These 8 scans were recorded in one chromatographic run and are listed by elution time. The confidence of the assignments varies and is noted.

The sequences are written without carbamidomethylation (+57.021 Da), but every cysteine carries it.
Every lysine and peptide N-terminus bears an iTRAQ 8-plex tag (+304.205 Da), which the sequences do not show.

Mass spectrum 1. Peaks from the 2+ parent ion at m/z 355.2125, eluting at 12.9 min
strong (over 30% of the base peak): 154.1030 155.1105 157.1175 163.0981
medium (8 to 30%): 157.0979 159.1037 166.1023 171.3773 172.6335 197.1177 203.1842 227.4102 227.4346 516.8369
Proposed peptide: unassigned

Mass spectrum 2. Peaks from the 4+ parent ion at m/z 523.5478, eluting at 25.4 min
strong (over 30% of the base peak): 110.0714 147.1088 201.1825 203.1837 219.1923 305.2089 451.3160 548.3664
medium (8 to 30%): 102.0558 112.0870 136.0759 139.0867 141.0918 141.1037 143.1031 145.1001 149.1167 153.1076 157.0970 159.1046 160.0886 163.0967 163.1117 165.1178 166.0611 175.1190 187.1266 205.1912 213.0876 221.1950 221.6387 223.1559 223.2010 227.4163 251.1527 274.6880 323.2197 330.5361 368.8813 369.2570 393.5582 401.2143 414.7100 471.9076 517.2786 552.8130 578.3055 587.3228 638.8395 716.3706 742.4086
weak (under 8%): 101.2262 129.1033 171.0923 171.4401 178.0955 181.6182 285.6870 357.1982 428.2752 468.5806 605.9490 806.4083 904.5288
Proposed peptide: none found

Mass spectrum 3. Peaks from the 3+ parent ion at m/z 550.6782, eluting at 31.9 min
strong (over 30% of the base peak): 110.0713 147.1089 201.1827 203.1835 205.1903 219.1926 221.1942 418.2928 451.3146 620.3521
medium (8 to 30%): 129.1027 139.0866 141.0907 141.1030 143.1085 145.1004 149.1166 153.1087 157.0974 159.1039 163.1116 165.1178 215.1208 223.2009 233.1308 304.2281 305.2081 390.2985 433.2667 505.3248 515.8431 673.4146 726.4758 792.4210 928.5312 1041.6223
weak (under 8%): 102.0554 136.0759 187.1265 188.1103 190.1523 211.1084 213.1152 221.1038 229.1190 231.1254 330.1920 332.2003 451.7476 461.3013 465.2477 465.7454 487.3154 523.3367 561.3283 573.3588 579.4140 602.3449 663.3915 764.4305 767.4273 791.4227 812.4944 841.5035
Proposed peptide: unknown

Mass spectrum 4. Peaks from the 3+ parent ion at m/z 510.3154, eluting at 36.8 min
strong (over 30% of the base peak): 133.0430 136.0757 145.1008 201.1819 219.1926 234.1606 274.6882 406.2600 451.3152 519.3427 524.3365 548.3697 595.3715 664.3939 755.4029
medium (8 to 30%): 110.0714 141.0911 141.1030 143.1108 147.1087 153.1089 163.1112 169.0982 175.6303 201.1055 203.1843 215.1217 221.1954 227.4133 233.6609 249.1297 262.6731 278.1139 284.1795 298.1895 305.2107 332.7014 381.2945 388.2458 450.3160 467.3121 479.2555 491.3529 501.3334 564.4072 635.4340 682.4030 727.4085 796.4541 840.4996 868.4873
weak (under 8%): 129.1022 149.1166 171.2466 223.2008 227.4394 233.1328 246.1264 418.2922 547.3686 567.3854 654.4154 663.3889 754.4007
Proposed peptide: not identified

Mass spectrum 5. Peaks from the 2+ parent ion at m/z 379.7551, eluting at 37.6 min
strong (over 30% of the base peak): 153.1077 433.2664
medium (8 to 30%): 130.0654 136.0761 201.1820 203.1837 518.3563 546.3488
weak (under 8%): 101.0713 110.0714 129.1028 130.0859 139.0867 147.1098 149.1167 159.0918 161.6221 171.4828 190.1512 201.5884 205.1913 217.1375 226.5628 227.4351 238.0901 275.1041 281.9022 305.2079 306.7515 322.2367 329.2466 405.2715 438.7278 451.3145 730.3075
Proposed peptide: unassigned

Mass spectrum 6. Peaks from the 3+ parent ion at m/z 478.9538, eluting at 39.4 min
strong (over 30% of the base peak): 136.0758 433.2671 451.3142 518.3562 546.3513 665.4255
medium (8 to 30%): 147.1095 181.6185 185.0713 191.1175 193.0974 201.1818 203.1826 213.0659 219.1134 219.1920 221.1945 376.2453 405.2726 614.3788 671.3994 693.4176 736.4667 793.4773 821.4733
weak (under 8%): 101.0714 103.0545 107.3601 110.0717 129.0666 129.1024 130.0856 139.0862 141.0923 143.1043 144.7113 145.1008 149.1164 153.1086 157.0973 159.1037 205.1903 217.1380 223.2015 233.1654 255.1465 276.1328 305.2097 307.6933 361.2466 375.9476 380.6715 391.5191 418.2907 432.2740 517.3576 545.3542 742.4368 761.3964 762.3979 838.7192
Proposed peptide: not identified

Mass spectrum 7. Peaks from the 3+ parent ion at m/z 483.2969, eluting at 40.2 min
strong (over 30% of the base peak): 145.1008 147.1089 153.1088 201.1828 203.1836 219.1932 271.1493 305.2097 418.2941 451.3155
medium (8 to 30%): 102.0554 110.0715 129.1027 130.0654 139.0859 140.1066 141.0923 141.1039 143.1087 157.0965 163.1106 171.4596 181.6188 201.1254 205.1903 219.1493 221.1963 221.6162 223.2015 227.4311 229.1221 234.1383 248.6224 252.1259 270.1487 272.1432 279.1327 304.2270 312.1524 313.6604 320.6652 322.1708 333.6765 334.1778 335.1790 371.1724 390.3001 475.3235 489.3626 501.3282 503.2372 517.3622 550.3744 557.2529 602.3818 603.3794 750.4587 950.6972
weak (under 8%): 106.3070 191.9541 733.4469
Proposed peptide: none found

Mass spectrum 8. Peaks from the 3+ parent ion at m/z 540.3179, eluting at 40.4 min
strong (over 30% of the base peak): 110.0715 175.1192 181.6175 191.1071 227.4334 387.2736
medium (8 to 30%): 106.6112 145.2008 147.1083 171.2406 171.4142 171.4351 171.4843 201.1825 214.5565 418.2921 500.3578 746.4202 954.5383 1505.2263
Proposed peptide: unassigned

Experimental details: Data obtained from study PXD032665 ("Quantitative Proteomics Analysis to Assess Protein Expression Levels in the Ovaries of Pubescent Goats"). Organism of origin: Capra hircus. Recorded for this sample: strain: Anhui white goat; material: ovary; itraq mix: prepubertal and pubertal ovaries. The peptides result from digestion with trypsin. The measurements were made on Q Exactive HF.